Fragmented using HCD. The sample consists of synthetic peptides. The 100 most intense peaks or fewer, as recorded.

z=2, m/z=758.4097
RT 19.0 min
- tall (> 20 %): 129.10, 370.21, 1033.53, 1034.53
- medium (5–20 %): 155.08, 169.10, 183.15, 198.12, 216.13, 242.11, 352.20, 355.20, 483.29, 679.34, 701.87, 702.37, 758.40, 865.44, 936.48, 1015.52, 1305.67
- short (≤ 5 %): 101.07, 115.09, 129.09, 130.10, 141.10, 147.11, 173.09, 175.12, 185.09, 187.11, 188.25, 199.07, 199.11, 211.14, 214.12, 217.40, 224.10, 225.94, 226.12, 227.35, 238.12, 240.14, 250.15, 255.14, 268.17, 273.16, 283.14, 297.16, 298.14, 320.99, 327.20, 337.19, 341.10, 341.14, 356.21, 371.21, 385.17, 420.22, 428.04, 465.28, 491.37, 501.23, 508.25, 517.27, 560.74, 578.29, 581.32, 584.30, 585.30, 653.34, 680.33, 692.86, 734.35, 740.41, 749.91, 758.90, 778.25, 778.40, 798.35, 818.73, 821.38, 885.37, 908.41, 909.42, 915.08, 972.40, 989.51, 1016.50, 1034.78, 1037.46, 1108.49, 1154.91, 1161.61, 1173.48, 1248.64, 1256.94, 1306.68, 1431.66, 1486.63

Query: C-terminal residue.
Arginine, R.

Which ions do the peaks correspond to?
y(1) +R (175.12) | y(4) +ASS (420.22) | y(6) +SA (578.29) | y(7) +T (679.34) | y(8) +V (778.40) | y(9) +S (865.44) | y(10) +A (936.48) | y(11) +P (1033.53) | y(11)^2 (517.27) | y(12) +K (1161.61) | y(12)^2 (581.32) | y(13) +S (1248.64) | y(14) +G (1305.67) | y(14)^2 (653.34) | y(15)^2 +P (701.87) | b(2) +LP (211.14) | b(3) +G (268.17) | b(4) +S (355.20) | b(5) +K (483.29) | y(11)-H2O (1015.52) | y(11)-NH3 (1016.50) | y(11)-H2O^2 (508.25) | y(15)-H2O^2 (692.86) | b(3)-H2O (250.15) | b(4)-H2O (337.19) | b(5)-H2O (465.28) | a(2) (183.15) | a(4) (327.20) | parent-NH3^2 (749.91) | int PA-CO (141.10) | int PG (155.08) | int PA (169.10) | int SV (187.11) | int SK-H2O (198.12) | int SK (216.13) | int PGS-H2O (224.10) | int PGS (242.11) | int GSK-H2O (255.14) | int GSK (273.16) | int PGSK (370.21) | int PGSK+i (371.21) | y(15)^2+i (702.37) | y(11)+i (1034.53)

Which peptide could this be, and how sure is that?
LPGSKPASVTSAASSR 99%